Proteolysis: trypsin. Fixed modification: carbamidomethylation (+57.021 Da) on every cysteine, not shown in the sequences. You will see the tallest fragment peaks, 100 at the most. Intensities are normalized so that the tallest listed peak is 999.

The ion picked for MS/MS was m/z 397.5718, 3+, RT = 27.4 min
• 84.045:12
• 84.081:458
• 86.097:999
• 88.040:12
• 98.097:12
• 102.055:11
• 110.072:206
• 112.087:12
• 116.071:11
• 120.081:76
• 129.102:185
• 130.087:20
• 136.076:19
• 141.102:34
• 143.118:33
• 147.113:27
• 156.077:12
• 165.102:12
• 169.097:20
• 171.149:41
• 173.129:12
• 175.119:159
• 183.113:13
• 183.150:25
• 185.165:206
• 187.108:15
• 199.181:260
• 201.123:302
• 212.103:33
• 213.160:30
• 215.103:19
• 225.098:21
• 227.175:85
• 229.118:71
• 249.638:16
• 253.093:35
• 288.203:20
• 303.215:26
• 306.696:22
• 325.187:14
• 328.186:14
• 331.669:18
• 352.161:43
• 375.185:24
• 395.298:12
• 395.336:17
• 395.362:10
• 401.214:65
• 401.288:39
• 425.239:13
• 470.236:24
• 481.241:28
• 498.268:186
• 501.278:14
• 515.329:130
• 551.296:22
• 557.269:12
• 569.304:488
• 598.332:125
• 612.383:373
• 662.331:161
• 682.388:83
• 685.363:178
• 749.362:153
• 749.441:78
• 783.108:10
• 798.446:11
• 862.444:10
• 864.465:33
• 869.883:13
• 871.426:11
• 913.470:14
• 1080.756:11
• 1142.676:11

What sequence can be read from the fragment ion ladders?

From precursor m/z 397.5718 and charge 3+, the neutral mass comes to 1189.694 Da.

From a start of water plus a proton (19.018), the y ions read from the C-terminal end:
y1 175.119: +156.101 = R
y2 288.203: +113.084 = L/I
y3 401.288: +113.085 = L/I
y4 515.329: +114.041 = N
y5 612.383: +97.054 = P
y6 749.441: +137.058 = H
y7 864.465: +115.024 = D
Subtract the last y ion from the whole peptide (MH+): 326.24 = a stretch that the mass alone does not identify

These singly charged ions give only part of the sequence: <326.24>DHPNLLR. I and L are not distinguished.

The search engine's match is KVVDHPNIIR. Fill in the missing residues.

326.24 = KVV (calculated 326.232)
Its calculated mass is 1189.693 Da, and the precursor gives 1189.694.

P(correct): 99%
Annotation: imm(K-NH3) = 84.081; imm(L/I) = 86.097; imm(D) = 88.040; imm(H) = 110.072; imm(R-NH3) = 112.087; y1 = 175.119; y2 = 288.203; y5^2 = 306.696; int PNI = 325.187; int VDH = 352.161; y3 = 401.288; b4-NH3 = 425.239; y4 = 515.329; y5 = 612.383; y6 = 749.441; y7 = 864.465